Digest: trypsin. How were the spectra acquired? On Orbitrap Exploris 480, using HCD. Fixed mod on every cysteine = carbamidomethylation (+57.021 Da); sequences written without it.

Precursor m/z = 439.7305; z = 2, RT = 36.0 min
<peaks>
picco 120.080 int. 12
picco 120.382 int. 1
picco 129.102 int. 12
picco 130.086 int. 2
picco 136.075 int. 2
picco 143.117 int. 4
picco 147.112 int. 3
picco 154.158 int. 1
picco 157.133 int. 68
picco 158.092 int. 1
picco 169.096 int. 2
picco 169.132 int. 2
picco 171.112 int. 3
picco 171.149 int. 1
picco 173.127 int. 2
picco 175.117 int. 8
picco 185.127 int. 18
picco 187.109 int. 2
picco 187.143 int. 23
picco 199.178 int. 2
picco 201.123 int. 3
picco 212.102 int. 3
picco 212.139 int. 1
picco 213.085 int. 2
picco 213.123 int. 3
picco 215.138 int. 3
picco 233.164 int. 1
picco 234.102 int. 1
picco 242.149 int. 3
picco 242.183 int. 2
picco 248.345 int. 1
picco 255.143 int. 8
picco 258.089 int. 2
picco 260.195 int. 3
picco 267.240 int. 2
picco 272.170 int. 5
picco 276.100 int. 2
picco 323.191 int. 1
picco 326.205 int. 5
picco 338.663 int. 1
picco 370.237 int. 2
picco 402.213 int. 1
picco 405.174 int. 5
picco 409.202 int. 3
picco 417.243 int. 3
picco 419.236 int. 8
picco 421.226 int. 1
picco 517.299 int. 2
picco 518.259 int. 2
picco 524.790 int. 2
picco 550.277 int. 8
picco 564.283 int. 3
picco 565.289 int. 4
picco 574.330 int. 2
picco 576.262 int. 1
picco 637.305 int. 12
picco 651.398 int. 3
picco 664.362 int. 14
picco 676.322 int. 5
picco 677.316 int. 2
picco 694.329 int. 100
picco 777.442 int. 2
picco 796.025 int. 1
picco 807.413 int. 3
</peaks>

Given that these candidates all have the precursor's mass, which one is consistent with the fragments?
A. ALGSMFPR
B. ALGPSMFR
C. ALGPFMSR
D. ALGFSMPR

ALGSMFPR, candidate A.

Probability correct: 99%
Fragment matches: y1 at 175.12; y2 at 272.17; y3 at 419.24; y4 at 550.28; y5 at 637.31; y6 at 694.33; y7 at 807.41; b2 at 185.13; b3 at 242.15; y1-17 at 158.09; y2-17 at 255.14; y3-17 at 402.21; y6-18 at 676.32; y6-18^2 at 338.66; a2 at 157.13; int. LG-28 at 143.12; int. LG at 171.11; int. GSM-18 at 258.09; int. GSM at 276.10; F immonium at 120.08